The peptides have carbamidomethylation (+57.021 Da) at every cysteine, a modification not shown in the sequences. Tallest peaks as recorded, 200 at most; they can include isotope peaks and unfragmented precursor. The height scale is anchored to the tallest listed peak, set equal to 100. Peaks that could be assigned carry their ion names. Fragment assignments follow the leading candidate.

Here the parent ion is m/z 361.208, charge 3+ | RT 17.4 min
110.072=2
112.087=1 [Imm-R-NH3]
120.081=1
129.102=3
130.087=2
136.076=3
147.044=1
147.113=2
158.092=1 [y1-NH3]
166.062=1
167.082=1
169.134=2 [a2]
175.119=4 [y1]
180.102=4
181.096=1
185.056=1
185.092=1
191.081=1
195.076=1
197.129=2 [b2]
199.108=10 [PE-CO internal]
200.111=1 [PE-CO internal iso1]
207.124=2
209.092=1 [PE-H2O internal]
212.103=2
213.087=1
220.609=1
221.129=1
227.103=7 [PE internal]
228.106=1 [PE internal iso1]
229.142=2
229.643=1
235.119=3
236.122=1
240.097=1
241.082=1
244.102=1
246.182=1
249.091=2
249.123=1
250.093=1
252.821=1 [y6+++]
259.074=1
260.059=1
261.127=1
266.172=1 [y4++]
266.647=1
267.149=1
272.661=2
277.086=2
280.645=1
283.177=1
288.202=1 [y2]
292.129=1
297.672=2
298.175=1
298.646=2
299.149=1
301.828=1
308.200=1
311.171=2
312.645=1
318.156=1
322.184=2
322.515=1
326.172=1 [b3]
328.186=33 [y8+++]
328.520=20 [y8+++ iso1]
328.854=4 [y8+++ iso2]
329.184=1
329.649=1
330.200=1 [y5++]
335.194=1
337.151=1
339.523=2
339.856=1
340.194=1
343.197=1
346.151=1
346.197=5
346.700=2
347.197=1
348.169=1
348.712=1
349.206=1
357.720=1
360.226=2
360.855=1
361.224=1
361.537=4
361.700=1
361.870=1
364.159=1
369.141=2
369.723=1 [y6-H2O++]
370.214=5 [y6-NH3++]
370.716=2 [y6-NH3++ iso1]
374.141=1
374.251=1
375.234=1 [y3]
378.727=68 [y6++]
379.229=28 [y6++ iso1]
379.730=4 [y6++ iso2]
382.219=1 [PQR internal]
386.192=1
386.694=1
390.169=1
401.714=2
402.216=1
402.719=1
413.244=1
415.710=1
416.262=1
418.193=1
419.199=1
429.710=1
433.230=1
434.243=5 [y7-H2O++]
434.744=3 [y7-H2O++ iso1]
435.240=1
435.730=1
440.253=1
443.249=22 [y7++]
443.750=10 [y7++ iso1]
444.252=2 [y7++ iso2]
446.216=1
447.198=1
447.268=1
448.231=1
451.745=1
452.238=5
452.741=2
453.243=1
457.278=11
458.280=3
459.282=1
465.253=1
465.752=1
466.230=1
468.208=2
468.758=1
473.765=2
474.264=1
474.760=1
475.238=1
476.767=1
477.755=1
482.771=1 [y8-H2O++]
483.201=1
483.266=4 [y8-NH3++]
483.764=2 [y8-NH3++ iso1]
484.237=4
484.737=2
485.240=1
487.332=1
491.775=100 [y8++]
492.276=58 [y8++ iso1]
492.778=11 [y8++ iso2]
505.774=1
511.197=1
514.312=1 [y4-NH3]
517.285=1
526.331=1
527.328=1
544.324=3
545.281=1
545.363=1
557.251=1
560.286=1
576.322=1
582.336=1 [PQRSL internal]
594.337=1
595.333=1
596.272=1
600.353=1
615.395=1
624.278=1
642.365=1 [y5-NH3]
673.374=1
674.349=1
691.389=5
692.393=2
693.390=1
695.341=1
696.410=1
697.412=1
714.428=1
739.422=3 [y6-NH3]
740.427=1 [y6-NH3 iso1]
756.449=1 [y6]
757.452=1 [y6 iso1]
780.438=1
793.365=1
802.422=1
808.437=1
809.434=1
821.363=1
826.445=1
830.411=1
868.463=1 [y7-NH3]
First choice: VPEPQRSLR
Certainty: very strong
Molecular formula: C46H80N16O14; Monoisotopic mass: 1080.6040 Da; Intensity explained: 73%; Backbone bonds with an ion: 8 of 8; Precursor neutral mass: 1080.602 Da

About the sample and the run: Sample conditions: run type: standard. Dissociation method: HCD. The peptides are synthetic standards.